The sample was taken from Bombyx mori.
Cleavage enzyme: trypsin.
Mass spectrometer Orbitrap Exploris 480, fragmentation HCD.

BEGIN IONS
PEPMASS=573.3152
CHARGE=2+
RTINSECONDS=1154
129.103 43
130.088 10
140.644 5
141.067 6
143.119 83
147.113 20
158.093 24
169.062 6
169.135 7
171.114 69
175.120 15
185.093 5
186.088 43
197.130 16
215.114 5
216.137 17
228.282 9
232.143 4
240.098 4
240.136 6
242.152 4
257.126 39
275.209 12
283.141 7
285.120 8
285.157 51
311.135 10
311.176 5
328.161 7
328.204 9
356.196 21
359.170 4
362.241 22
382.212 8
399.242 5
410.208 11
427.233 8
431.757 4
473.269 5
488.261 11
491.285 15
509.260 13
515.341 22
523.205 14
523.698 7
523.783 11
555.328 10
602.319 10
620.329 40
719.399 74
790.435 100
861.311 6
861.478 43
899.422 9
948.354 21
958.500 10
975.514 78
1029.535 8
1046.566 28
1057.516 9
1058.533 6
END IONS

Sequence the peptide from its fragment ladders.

Neutral mass 1144.616 Da (precursor m/z 573.3152, 2+).

The y ladder begins at 19.018 (water plus a proton) and is read from the C-terminus:
y1 147.113: +128.095 = K
y2 275.209: +128.096 = K
y3 362.241: +87.032 = S
y4 491.285: +129.044 = E
y5 620.329: +129.044 = E
y6 719.399: +99.070 = V
y7 790.435: +71.036 = A
y8 861.478: +71.043 = A
y9 975.514: +114.036 = N
y10 1046.566: +71.052 = A
From the final y ion to the full peptide (MH+): 99.06 = V

The b series is read from the N-terminus and starts from a proton (1.007):
b2 171.114: +170.107 = a gap consistent with A + V, or G + L/I
b3 285.157: +114.043 = N
b4 356.196: +71.039 = A
b5 427.233: +71.037 = A

The matched peptide is VANAAVEESKK, calculated mass 1144.609 Da.

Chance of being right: 99%
Peak labels:
- 147.113: y1
- 275.209: y2
- 362.241: y3
- 491.285: y4
- 620.329: y5
- 719.399: y6
- 790.435: y7
- 861.478: y8
- 975.514: y9
- 488.261: y9^2
- 1046.566: y10
- 523.783: y10^2
- 171.114: b2
- 285.157: b3
- 356.196: b4
- 427.233: b5
- 129.103: y1-H2O
- 130.088: y1-NH3
- 473.269: y4-H2O
- 602.319: y5-H2O
- 958.500: y9-NH3
- 1029.535: y10-NH3
- 410.208: b5-NH3
- 143.119: a2
- 158.093: AN-CO internal
- 186.088: AN internal
- 216.137: SK internal
- 242.152: AAV internal
- 257.126: ANA internal
- 328.161: ANAA internal